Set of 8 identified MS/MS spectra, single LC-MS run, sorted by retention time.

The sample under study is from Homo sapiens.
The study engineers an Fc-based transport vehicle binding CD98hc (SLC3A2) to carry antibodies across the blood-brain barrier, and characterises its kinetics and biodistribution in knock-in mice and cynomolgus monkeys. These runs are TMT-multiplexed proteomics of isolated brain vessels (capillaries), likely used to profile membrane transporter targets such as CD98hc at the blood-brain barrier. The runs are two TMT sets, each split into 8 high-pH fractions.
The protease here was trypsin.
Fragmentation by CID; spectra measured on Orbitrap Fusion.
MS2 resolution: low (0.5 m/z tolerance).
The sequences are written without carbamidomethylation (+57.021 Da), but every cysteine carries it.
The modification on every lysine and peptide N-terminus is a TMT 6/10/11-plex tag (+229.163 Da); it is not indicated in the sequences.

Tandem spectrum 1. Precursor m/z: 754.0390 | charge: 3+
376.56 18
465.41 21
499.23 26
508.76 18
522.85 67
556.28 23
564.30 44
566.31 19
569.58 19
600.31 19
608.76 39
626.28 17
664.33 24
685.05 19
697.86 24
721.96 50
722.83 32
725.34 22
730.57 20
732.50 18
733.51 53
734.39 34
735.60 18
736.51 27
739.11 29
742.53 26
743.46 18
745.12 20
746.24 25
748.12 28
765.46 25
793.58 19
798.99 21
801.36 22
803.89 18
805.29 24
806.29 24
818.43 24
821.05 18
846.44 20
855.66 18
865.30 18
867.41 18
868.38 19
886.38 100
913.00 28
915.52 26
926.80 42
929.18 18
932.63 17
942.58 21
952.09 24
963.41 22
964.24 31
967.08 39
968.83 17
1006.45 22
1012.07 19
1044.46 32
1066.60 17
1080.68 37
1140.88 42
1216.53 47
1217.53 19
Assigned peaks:
- y7, 846.44
- y8 +C, 1006.45
- y10 +PL, 1216.53
- y10++, 608.76
- y13++ +GGE, 730.57
- y14++ +H, 798.99
- b4, 664.33
- b5 +H, 801.36
- b7 +GG, 915.52
- b8 +E, 1044.46
- b8++, 522.85
- b12++, 765.46
- b15++ +NVN, 929.18
- parent-H2O+++, 748.12
- y10 iso1, 1217.53
Candidate sequences:
* TGIYHGGEPLCDNVNTQR (confidence 90%)
Modifications: only the fixed ones | Chemical formula: C92[13C]4H151N28[15N]O32S | Share of listed intensity explained: 25% | Bond coverage: 8 of 17 | Neutral mass: 2259.095 Da

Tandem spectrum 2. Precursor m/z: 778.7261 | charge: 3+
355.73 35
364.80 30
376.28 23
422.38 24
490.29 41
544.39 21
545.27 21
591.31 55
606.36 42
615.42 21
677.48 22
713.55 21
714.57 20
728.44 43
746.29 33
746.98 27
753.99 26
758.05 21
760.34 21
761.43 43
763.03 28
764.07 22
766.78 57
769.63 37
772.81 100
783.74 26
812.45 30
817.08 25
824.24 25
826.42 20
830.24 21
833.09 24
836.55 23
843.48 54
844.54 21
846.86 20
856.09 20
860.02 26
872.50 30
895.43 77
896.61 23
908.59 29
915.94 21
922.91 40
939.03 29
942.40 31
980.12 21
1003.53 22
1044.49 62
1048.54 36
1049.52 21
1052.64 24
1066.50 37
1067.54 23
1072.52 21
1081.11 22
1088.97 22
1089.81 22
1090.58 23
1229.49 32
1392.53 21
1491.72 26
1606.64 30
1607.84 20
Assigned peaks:
- y1 +K, 376.28
- y2 +N, 490.29
- y3 +T, 591.31
- y4 +H, 728.44
- y4++, 364.80
- y5 +D, 843.48
- y5++, 422.38
- y6 +V, 942.40
- y13++, 895.43
- y14++ +S, 939.03
- y15++ +E, 1003.53
- b3 +VES, 545.27
- b5 +SE, 761.43
- b6 +F, 908.59
- b8 +GT, 1066.50
- b9 +Y, 1229.49
- b9++, 615.42
- b10 +Y, 1392.53
- b11 +V, 1491.72
- b11++, 746.29
- b12 +D, 1606.64
- b13++ +H, 872.50
- b14++ +T, 922.91
- b15++ +N, 980.12
- y5-NH3, 826.42
- b9-H2O++, 606.36
- parent-H2O+++, 772.81
- y5 iso1, 844.54
- b8 iso1, 1067.54
- b12 iso1, 1607.84
Candidate sequences:
* VESSEFGTYYVDHTNK (confidence 99%)
Modifications: only the fixed ones | Chemical formula: C99[13C]8H158N22[15N]2O34 | Share of listed intensity explained: 54% | Bond coverage: 13 of 15 | Neutral mass: 2333.156 Da

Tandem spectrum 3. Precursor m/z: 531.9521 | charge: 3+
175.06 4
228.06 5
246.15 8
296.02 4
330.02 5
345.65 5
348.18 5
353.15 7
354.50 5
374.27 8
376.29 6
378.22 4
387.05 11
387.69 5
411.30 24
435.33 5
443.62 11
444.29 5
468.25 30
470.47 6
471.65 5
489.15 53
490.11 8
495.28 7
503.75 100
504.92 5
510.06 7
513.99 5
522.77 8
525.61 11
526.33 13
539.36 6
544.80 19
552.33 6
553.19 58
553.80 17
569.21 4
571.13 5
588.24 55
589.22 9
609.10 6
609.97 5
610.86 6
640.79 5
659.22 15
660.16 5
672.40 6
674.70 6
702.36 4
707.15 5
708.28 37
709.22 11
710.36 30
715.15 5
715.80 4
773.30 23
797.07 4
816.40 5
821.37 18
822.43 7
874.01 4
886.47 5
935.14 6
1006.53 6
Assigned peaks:
- y1 +R, 175.06
- y2 +A, 246.15
- y3 +Q, 374.27
- y4 +D, 489.15
- y5 +V, 588.24
- y6 +A, 659.22
- y6++, 330.02
- y7 +N, 773.30
- y7++, 387.05
- y8 +L, 886.47
- y8++, 443.62
- b4, 708.28
- b5 +L, 821.37
- b5++, 411.30
- b6++ +N, 468.25
- b7 +A, 1006.53
- b7++, 503.75
- b8++ +V, 553.19
- b9++ +D, 610.86
- b11++ +QA, 710.36
- y2-H2O, 228.06
- b8-H2O++ or b8-NH3++, 544.80
- y4 iso1, 490.11
- y5 iso1, 589.22
- y6 iso1, 660.16
- b4 iso1, 709.22
- b5 iso1, 822.43
Candidate sequences:
* EYSVLNAVDQAR (confidence 99%)
Modifications: only the fixed ones | Chemical formula: C66[13C]4H113N18[15N]O23 | Share of listed intensity explained: 72% | Bond coverage: 8 of 11 | Neutral mass: 1592.834 Da

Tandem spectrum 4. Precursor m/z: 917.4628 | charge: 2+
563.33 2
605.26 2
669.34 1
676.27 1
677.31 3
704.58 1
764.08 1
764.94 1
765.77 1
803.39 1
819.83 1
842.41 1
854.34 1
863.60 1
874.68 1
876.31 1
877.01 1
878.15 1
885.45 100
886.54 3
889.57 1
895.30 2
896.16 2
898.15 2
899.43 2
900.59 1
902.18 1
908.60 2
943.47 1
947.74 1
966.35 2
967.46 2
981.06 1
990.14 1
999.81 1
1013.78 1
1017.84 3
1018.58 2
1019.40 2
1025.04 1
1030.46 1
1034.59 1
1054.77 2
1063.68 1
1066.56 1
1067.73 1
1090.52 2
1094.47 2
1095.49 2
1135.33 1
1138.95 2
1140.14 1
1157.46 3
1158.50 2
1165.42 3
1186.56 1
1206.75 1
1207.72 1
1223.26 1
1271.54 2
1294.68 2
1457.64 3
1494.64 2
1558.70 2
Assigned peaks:
- y8, 967.46
- y10 +VV, 1165.42
- y12 +YE, 1457.64
- b8, 1271.54
- parent-H2O++, 908.60
Candidate sequences:
* M(ox)YEVVYQIGTETR (confidence 90%)
Modifications: oxidation on M1 | Chemical formula: C78[13C]4H129N18[15N]O26S | Share of listed intensity explained: 6% | Bond coverage: 4 of 12 | Neutral mass: 1832.911 Da

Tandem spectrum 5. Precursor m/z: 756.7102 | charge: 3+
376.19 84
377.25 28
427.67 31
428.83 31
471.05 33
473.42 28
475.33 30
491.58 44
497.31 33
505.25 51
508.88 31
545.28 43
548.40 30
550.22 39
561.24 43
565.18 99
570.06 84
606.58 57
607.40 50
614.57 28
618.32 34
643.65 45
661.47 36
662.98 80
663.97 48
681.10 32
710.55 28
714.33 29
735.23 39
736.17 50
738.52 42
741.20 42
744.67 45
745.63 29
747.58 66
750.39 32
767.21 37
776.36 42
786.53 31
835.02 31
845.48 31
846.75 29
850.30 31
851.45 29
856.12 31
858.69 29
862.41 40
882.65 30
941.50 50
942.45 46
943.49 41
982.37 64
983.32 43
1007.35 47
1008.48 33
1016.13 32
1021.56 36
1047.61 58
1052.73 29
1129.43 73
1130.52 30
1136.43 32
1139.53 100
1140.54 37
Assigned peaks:
- y5, 545.28
- y9, 941.50
- y11 +PT, 1139.53
- b6, 982.37
- b7 +F, 1129.43
- b13++, 862.41
- b17++, 1047.61
- b6 iso1, 983.32
- b7 iso1, 1130.52
- y11 iso1, 1140.54
Candidate sequences:
* DYVCSQFPTPEAVLEGAR (confidence 90%)
Modifications: only the fixed ones | Chemical formula: C97[13C]4H155N24[15N]O32S | Share of listed intensity explained: 20% | Bond coverage: 5 of 17 | Neutral mass: 2267.109 Da

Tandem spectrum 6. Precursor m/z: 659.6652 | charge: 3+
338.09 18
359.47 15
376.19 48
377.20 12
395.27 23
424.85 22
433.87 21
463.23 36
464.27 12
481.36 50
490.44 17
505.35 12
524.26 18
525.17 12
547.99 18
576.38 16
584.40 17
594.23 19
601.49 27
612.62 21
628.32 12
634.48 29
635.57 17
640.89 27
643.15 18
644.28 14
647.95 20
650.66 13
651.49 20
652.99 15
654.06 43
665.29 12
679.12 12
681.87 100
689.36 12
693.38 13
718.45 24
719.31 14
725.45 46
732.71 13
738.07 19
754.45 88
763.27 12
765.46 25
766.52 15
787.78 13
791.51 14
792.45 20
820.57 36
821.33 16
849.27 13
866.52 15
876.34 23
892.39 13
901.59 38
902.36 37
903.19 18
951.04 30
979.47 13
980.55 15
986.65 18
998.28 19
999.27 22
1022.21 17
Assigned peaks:
- y2 +YR, 338.09
- y3 +G, 395.27
- y4 +E, 524.26
- y6 +TE, 754.45
- b5, 765.46
- b6 +T, 866.52
- b7++ +L, 490.44
- b9++ +DE, 612.62
- b13++, 820.57
- b7-H2O++, 481.36
- b5 iso1, 766.52
Candidate sequences:
* AAFFVTLDETEEGYR (confidence 99%)
Modifications: only the fixed ones | Chemical formula: C87[13C]4H134N19[15N]O29 | Share of listed intensity explained: 22% | Bond coverage: 7 of 14 | Neutral mass: 1975.974 Da

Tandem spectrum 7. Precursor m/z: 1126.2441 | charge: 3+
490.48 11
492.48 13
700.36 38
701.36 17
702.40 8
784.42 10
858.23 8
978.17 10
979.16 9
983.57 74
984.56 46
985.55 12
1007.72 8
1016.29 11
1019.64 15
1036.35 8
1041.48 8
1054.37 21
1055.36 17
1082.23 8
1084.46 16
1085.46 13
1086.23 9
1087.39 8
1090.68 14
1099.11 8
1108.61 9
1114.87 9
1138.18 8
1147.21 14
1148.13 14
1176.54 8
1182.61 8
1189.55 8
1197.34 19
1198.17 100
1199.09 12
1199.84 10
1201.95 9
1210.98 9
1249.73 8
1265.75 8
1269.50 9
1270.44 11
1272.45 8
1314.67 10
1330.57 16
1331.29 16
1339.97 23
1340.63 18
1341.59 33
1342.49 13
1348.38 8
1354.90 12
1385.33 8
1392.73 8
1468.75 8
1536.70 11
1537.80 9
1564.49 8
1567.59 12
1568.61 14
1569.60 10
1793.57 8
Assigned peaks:
- y2 +NK, 490.48
- y4 +PI, 700.36
- y7 +PSV, 983.57
- y7++, 492.48
- y8 +T, 1084.46
- y19++, 1054.37
- b9, 1269.50
- b10 +A, 1340.63
- b12 +PV, 1536.70
- b15 +EGA, 1793.57
- b19++, 1090.68
- b20++ +L, 1147.21
- b20-H2O++, 1138.18
- y4 iso1, 701.36
- y7 iso1, 984.56
- y8 iso1, 1085.46
- b12 iso1, 1537.80
Candidate sequences:
* VEFDEEFSGAPVEGAGEEALTPSVPINK (confidence 90%)
Modifications: only the fixed ones | Chemical formula: C145[13C]8H236N32[15N]2O51 | Share of listed intensity explained: 36% | Bond coverage: 9 of 27 | Neutral mass: 3375.710 Da

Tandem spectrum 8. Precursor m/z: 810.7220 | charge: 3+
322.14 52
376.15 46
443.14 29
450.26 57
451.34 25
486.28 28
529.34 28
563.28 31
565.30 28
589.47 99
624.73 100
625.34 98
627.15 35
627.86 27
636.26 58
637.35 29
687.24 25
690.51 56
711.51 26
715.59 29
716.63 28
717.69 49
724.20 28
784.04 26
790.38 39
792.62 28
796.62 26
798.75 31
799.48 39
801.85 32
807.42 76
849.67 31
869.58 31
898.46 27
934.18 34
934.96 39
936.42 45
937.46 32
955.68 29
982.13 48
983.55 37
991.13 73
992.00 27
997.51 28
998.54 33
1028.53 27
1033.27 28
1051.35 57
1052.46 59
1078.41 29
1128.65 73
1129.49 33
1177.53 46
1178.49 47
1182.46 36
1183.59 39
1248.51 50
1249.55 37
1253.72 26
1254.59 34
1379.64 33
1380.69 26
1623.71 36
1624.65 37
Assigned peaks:
- y2 +FR, 322.14
- y4 +LQ, 563.28
- y6 +PF, 807.42
- y7 +E, 936.42
- y8 +D, 1051.35
- y9 +M, 1182.46
- y10 +A, 1253.72
- y10++, 627.15
- y14++, 849.67
- b3 +FTS, 565.30
- b4 +A, 636.26
- b8, 1078.41
- b9 +V, 1177.53
- b9++, 589.47
- b10 +A, 1248.51
- b10++, 624.73
- b11 +M, 1379.64
- b11++, 690.51
- b13 +DE, 1623.71
- b15++ +PF, 934.18
- b16++ +L, 991.13
- b18++ +QF, 1128.65
- b16-H2O++, 982.13
- y3 or a2, 450.26
- b4 iso1, 637.35
- y7 iso1, 937.46
- b10 iso1, 1249.55
- b11 iso1, 1380.69
- b13 iso1, 1624.65
Candidate sequences:
* FTSAPDDDVAMDEPFLQFR (confidence 99%)
Modifications: only the fixed ones | Chemical formula: C106[13C]4H161N24[15N]O35S | Share of listed intensity explained: 53% | Bond coverage: 13 of 18 | Neutral mass: 2429.144 Da